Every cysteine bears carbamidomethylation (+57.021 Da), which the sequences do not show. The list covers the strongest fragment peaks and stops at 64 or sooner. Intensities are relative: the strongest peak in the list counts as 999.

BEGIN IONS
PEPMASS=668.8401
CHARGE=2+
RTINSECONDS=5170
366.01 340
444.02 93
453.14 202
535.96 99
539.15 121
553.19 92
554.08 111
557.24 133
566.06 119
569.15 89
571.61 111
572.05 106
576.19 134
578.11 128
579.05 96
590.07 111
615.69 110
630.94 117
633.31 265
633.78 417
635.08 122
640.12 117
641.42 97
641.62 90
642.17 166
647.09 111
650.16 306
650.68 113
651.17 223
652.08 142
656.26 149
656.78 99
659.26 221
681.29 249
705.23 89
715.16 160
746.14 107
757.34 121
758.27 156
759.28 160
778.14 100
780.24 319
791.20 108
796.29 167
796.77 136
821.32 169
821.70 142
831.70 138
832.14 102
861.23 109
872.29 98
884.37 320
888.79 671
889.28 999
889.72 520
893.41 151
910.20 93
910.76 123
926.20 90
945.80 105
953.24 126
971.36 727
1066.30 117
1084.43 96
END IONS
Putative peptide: DAGAEIVDISLPH (almost certain)
Modified residues: none
Molecular formula: C58H93N15O21
Intensity explained: 25%
Bonds covered: 6 of 12
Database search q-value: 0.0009
Precursor neutral mass: 1335.666 Da
Specificity: one end was not made by the enzyme
Marked peaks:
y3: 366.01
b5: 444.02
y4: 453.14
b6-H2O: 539.15
b6: 557.24
b7: 656.26
y6: 681.29
y7: 780.24
b9: 884.37
y8: 893.41
b10: 971.36
b11: 1084.43

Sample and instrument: The sample comes from Rhizobium cf. leguminosarum. The sample: material: whole cell lysate; treatment: sulfoquinovose. Digested with trypsin. Instrument: LTQ Orbitrap Elite; fragmentation: CID. Fragment m/z values are accurate only to about 0.5.